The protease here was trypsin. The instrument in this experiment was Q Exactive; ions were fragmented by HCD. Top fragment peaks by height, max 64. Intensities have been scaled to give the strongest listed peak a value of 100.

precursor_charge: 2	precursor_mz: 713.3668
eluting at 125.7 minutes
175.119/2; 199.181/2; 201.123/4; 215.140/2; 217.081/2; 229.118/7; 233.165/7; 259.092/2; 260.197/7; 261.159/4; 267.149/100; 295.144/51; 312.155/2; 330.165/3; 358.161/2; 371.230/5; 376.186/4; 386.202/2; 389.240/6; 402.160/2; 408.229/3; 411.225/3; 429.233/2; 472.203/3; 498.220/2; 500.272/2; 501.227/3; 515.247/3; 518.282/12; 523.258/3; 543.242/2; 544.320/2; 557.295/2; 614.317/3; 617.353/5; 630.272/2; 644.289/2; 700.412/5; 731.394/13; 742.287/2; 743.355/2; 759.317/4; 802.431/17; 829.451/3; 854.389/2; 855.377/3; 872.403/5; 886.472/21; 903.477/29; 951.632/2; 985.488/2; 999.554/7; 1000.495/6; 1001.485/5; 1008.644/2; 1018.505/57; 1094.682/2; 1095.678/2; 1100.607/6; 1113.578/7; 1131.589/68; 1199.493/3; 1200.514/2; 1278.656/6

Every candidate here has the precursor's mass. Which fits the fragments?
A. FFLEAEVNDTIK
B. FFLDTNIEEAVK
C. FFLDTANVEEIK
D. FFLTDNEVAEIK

C, i.e. FFLDTANVEEIK.

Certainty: near certain
Explained peaks:
a2 267.149
y10 1131.589
y9 1018.505
b2 295.144
y8 903.477
y7 802.431
y6 731.394
y4 518.282
internal-LD 229.118
internal-FL-28 233.165
y10-18 1113.578
y2 260.197
y9-18 1000.495
y11 1278.656
y3 389.240
y5 617.353
y3-18 371.230
y9-17 1001.485
internal-FLD 376.186
internal-LD-28 201.123
internal-FL 261.159
b3 408.229
b4 523.258
internal-NVEE 472.203
internal-LDT 330.165
y4-18 500.272
y10-18^2 557.295
internal-DTAN 402.160
internal-DT 217.081
internal-TANV 386.202
internal-EE 259.092
internal-LDT-18 312.155
internal-VEE 358.161